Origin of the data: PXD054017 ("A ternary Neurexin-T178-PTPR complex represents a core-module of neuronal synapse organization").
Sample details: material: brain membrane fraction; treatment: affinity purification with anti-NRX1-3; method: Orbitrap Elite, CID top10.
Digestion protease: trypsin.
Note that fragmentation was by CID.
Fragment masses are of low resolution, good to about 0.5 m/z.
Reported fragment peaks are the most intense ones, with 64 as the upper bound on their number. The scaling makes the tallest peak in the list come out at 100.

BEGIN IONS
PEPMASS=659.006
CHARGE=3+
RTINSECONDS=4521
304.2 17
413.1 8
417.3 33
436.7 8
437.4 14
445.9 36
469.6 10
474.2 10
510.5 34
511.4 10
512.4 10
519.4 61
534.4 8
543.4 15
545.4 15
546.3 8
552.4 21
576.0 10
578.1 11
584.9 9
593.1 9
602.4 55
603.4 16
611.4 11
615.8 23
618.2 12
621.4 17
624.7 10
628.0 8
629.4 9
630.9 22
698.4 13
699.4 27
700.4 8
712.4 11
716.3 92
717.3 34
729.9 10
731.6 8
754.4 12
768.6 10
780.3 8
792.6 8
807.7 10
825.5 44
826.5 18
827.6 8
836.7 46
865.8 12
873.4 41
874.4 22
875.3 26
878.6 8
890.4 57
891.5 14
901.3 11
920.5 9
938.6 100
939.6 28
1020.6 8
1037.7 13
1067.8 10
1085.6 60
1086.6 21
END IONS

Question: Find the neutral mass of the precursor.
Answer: 1973.996 Da, obtained as 3 × (m/z − 1.00728).

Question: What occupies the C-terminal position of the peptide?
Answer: R, arginine.

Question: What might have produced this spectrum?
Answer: LPDLISDALFC(pam)NGQIER - 0.90

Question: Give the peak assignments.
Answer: 938.6 is b9; 716.3 is y6 or b13^2+; 519.4 is y8^2+; 1085.6 is b10; 890.4 is y7; 602.4 is y5; 836.7 is b15^2+; 825.5 is b8 or y14^2+; 873.4 is y7-NH3; 445.9 is y7^2+; 417.3 is y3; 939.6 is b9 iso1; 699.4 is y6-NH3; 874.4 is y7-NH3 iso1; 1086.6 is b10 iso1; 552.4 is b5; 621.4 is b6-H2O or b11-H2O^2+; 304.2 is y2; 603.4 is y5 iso1; 545.4 is y4; 543.4 is b10^2+; 891.5 is y7 iso1; 698.4 is y6-H2O; 1037.7 is y8; 754.4 is b7; 712.4 is y12^2+; 611.4 is y10^2+ or a6; 576.0 is y9^2+; 920.5 is b9-H2O; 700.4 is y6-NH3 iso1; 534.4 is b5-H2O or b10-H2O^2+

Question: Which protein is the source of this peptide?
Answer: Neurexin-1 (Nrxn1, Q9CS84, Mus musculus), residues 1069 to 1085; number of other genes with the same peptide: 2.

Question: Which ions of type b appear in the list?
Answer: b5, b7, b9, b10 and b15.

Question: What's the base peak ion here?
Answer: Assignment for m/z 938.6: b9, i.e. the first 9 residues (LPDLISDAL), charge 1+.

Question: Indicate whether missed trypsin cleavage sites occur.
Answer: No site was missed.